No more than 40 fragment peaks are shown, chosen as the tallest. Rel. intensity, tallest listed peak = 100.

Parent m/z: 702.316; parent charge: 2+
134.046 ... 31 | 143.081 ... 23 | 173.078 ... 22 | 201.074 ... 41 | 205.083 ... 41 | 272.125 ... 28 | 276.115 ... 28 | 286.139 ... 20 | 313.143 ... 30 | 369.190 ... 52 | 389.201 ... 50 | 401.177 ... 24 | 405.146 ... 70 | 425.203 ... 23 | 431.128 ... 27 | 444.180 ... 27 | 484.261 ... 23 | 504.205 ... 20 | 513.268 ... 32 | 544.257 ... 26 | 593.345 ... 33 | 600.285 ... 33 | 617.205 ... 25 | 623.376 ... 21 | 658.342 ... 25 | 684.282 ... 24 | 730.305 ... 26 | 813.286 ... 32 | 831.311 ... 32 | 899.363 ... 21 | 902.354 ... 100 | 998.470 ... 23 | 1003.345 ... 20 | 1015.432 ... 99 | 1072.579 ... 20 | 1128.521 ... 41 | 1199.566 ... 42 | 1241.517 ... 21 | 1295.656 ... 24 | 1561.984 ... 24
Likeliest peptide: GDLDDDAEAILAAD
Confidence: 99%
Chemical formula: C57H90N14O27
Theoretical neutral mass: 1402.6100 Da
Bond coverage: 8 of 13
Protein match: Nucleosome assembly protein 1-like 1 (NAP1L1, P55209)
Residues: 310-323
Species: Homo sapiens
Neutral mass: 1402.617 Da
Labelled peaks: 902.354 b9, 1015.432 b10, 389.201 y4, 1199.566 b12, 205.083 y2, 1128.521 b11, 831.311 b8, 813.286 b8-H2O, 134.046 y1, 272.125 AEA internal, 276.115 y3, 401.177 b4, 484.261 y5-H2O, 143.081 AA internal, 286.139 b3

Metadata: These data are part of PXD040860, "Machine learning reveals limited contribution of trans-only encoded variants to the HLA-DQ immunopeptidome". Organism(s): Homo sapiens. Recorded for this sample: run type: fraction series; strain: IHW09075; material: HLA-homozygous B lymphoblastoid cells; medium: RPMI with 15% fetal bovine serum and sodium pyruvate; extract: HLA-DQ-bound peptides (SPVL3 antibody affinity eluate); fraction: RP-HPLC fraction 23. The workflow contained no protease digestion step. Data acquired on TripleTOF 5600.